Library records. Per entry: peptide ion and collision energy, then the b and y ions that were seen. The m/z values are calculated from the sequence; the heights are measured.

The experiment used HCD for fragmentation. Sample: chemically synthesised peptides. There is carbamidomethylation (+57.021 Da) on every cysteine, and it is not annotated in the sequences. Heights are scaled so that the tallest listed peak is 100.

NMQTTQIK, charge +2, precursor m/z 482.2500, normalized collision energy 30
147.113 [54.0] (y1)
246.091 [37.0] (b2)
260.197 [43.0] (y2)
374.149 [22.0] (b3)
388.255 [13.0] (y3)
425.229 [5.0] (y7²⁺)
489.303 [32.0] (y4)
590.351 [93.0] (y5)
718.409 [100.0] (y6)
849.450 [11.0] (y7)

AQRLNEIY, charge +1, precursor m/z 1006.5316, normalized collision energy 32
200.103 [26.0] (b2)
356.204 [44.0] (b3)
469.288 [11.0] (b4)
583.331 [9.0] (b5)
712.374 [100.0] (b6)
807.436 [10.0] (y6)
825.458 [38.0] (b7)

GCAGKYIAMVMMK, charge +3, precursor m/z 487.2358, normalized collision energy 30
147.113 [33.0] (y1)
218.059 [32.0] (b2)
278.153 [40.0] (y2)
289.096 [4.0] (b3)
320.155 [2.0] (y5²⁺)
355.674 [3.0] (y6²⁺)
409.194 [59.0] (y3)
474.213 [14.0] (b5)
508.262 [48.0] (y4)
557.795 [8.0] (y9²⁺)
586.305 [11.0] (y10²⁺)
621.824 [40.0] (y11²⁺)
637.276 [47.0] (b6)
639.303 [58.0] (y5)
710.340 [100.0] (y6)
750.360 [13.0] (b7)
821.397 [17.0] (b8)
823.424 [37.0] (y7)
952.438 [7.0] (b9)
986.487 [45.0] (y8)

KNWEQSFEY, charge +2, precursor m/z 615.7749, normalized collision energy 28
182.081 [100.0] (y1)
243.145 [5.0] (b2)
311.124 [13.0] (y2)
343.666 [3.0] (b5²⁺)
387.182 [5.0] (b6²⁺)
429.224 [9.0] (b3)
458.192 [4.0] (y3)
525.238 [2.0] (b8²⁺)
545.224 [2.0] (y4)
558.267 [13.0] (b4)
673.283 [3.0] (y5)
686.326 [21.0] (b5)
773.358 [40.0] (b6)
920.426 [54.0] (b7)
988.405 [1.0] (y7)
1049.469 [69.0] (b8)

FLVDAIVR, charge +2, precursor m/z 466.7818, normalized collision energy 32
261.160 [9.0] (b2)
274.187 [4.0] (y2)
387.271 [2.0] (y3)
458.309 [4.0] (y4)
573.336 [14.0] (y5)
672.404 [100.0] (y6)
785.488 [16.0] (y7)

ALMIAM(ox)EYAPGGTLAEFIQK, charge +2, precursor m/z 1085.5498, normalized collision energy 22
275.171 [6.5] (y2)
316.169 [9.7] (b3)
388.255 [3.2] (y3)
429.253 [3.2] (b4)
500.290 [8.1] (b5)
535.324 [3.2] (y4)
647.326 [3.2] (b6)
664.366 [3.2] (y5)
776.368 [11.3] (b7)
871.427 [4.8] (y16²⁺)
939.431 [17.7] (b8)
993.489 [72.6] (y18²⁺)
1010.469 [45.2] (b9)
1160.631 [100.0] (y11)
1231.668 [25.8] (y12)
1394.731 [9.7] (y13)
1523.774 [8.1] (y14)
1670.809 [3.2] (y15)
1741.847 [8.1] (y16)

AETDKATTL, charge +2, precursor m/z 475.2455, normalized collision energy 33
132.102 [51.0] (y1)
201.087 [100.0] (b2)
233.150 [45.1] (y2)
302.135 [5.9] (b3)
533.329 [19.6] (y5)
545.257 [9.8] (b5)
616.294 [11.8] (b6)
648.356 [25.5] (y6)
717.341 [13.7] (b7)
749.404 [92.1] (y7)
818.389 [7.8] (b8)
878.447 [5.9] (y8)

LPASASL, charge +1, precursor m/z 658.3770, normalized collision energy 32
211.144 [48.0] (b2)
219.134 [18.0] (y2)
282.181 [44.0] (b3)
369.213 [35.0] (b4)
377.203 [7.0] (y4)
440.250 [41.0] (b5)
527.282 [37.0] (b6)
545.293 [100.0] (y6)

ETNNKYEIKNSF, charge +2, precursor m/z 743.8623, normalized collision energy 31
166.086 [22.0] (y1)
231.098 [17.0] (b2)
253.118 [44.0] (y2)
345.140 [8.0] (b3)
367.161 [32.0] (y3)
459.183 [9.0] (b4)
495.256 [100.0] (y4)
560.785 [7.0] (b9²⁺)
587.278 [21.0] (b5)
608.340 [41.0] (y5)
617.807 [55.0] (b10²⁺)
628.817 [19.0] (y10²⁺)
661.323 [41.0] (b11²⁺)
679.341 [32.0] (y11²⁺)
737.383 [24.0] (y6)
750.342 [26.0] (b6)
879.384 [53.0] (b7)
900.446 [49.0] (y7)
992.468 [68.0] (b8)
1028.541 [20.0] (y8)
1120.563 [16.0] (b9)
1142.584 [10.0] (y9)
1256.627 [6.0] (y10)

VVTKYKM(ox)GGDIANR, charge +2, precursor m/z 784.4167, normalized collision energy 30
175.119 [15.0] (y1)
199.144 [32.0] (b2)
289.162 [7.0] (y2)
300.192 [16.0] (b3)
360.199 [8.0] (y3)
428.287 [13.0] (b4)
473.283 [45.0] (y4)
570.777 [13.0] (y10²⁺)
591.350 [42.0] (b5)
634.824 [34.0] (y11²⁺)
645.331 [7.0] (y6)
685.348 [100.0] (y12²⁺)
702.353 [50.0] (y7)
719.445 [15.0] (b6)
734.882 [18.0] (y13²⁺)
849.388 [37.0] (y8)
866.480 [12.0] (b7)
977.483 [53.0] (y9)
1095.550 [14.0] (b10)
1140.547 [65.0] (y10)
1369.689 [17.0] (y12)

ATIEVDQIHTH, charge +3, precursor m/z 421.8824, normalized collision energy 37
129.066 [7.0] (y2²⁺)
156.077 [93.0] (y1)
173.092 [45.3] (b2)
197.595 [3.5] (y3²⁺)
257.124 [100.0] (y2)
318.167 [3.5] (y5²⁺)
375.680 [15.1] (y6²⁺)
394.183 [97.7] (y3)
425.214 [8.1] (y7²⁺)
507.267 [31.4] (y4)
635.326 [17.4] (y5)
750.353 [66.3] (y6)
849.421 [23.3] (y7)
978.464 [10.5] (y8)

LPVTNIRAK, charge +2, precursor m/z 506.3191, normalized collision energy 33
147.113 [3.0] (y1)
211.144 [16.0] (b2)
218.150 [1.0] (y2)
310.213 [3.0] (b3)
351.716 [3.0] (y6²⁺)
374.251 [3.0] (y3)
401.251 [5.0] (y7²⁺)
411.260 [1.0] (b4)
449.777 [100.0] (y8²⁺)
487.335 [5.0] (y4)
601.378 [14.0] (y5)
702.426 [77.0] (y6)
801.494 [46.0] (y7)
898.547 [20.0] (y8)

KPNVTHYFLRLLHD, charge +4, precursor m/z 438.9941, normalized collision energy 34
134.045 [37.0] (y1)
226.155 [6.0] (b2)
271.104 [85.0] (y2)
339.190 [6.0] (b6²⁺)
340.198 [8.0] (b3)
383.732 [3.0] (y6²⁺)
384.188 [9.0] (y3)
405.221 [19.0] (y9³⁺)
419.568 [3.0] (b10³⁺)
420.722 [3.0] (b7²⁺)
438.903 [7.0] (y10³⁺)
457.266 [27.0] (y7²⁺)
471.926 [4.0] (y11³⁺)
494.958 [5.0] (b12³⁺)
497.272 [6.0] (y4)
509.940 [8.0] (y12³⁺)
538.798 [52.0] (y8²⁺)
540.314 [14.0] (b5)
542.291 [100.0] (y13³⁺)
607.327 [61.0] (y9²⁺)
628.849 [3.0] (b10²⁺)
653.373 [8.0] (y5)
657.851 [45.0] (y10²⁺)
677.373 [8.0] (b6)
685.391 [4.0] (b11²⁺)
707.385 [29.0] (y11²⁺)
741.933 [4.0] (b12²⁺)
764.407 [50.0] (y12²⁺)
766.457 [16.0] (y6)
913.525 [28.0] (y7)
1076.589 [29.0] (y8)
1213.648 [5.0] (y9)